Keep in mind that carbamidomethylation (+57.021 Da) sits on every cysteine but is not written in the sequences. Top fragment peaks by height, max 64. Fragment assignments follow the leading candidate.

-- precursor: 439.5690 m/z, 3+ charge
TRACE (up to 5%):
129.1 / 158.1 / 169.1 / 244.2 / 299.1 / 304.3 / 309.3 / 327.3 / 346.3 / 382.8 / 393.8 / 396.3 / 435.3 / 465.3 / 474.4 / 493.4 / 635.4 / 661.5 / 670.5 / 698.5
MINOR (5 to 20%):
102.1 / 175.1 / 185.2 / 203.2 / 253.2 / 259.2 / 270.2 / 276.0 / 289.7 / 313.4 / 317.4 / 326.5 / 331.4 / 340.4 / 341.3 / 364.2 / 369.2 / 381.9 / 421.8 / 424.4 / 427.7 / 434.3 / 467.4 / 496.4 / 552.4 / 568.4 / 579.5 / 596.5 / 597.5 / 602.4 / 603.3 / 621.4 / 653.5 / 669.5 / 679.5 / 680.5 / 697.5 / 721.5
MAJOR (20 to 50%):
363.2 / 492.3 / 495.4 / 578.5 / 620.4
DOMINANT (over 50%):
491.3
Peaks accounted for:
* 158.1 = y1-NH3
* 175.1 = y1
* 253.2 = b2-NH3
* 259.2 = y2-NH3
* 270.2 = b2
* 313.4 = a3
* 340.4 = b7-H2O 2+
* 346.3 = y3-NH3
* 363.2 = y3
* 364.2 = y3 13C
* 434.3 = y4
* 435.3 = y4 13C
* 491.3 = y5
* 492.3 = y5 13C
* 495.4 = b5
* 496.4 = b5 13C
* 596.5 = b6
* 597.5 = b6 13C
* 602.4 = y12 2+ or y6-H2O
* 620.4 = y6
* 621.4 = y6 13C
* 679.5 = b7-H2O
* 680.5 = b7-H2O 13C
* 697.5 = b7
* 698.5 = b7 13C
* 721.5 = y7
Possible peptides: {"LRAPGTTEGASTR": 0.99}
PTMs: none | Formula: C53H93N19O20 | Theoretical neutral mass: 1315.6844 Da | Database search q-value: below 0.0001 | Protein match: Spindle assembly abnormal protein 6 N-terminal domain-containing protein (TGME49_301420, A0A125YIU0) | Protein positions: 249-261 | Organism: Toxoplasma gondii | Residues whose order the peaks leave open: L1-R2, A3-G5, S11-T12

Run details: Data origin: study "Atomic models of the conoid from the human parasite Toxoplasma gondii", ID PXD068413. Origin (species): Toxoplasma gondii. Proteins were proteolysed with trypsin. Acquired on Orbitrap Eclipse. Fragment masses are of low resolution, good to about 0.5 m/z.